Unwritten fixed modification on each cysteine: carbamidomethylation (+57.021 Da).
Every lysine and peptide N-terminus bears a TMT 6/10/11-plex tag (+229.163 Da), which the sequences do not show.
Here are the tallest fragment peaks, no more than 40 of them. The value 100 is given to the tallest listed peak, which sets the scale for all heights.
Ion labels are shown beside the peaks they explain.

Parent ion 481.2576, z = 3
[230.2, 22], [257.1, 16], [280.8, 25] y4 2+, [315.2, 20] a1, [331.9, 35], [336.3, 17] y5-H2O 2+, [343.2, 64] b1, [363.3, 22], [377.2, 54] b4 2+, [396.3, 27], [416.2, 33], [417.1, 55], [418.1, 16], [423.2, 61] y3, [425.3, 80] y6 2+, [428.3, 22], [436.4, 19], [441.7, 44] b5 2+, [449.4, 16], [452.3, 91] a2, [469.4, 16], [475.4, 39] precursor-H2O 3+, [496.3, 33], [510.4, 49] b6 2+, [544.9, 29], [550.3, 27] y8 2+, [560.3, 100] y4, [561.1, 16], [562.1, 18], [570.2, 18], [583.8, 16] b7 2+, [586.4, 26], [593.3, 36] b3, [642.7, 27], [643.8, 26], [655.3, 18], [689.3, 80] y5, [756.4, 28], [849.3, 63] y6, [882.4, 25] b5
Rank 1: LHICEHFTR (confidence 99%)
Mods: only the fixed ones
Molecular formula: C61[13C]4H101N18[15N]O16S
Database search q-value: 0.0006
From protein: Zinc finger CCCH-type antiviral protein 1 (Zc3hav1, Q3UPF5)
Organism: Mus musculus
Neutral mass: 1440.751 Da

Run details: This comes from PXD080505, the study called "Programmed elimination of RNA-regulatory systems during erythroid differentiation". Organisms in this study: Homo sapiens and Mus musculus. Protein digestion was performed with trypsin. The technique used to fragment the peptides was CID. Fragments were measured at unit resolution, so match them within 0.5 m/z.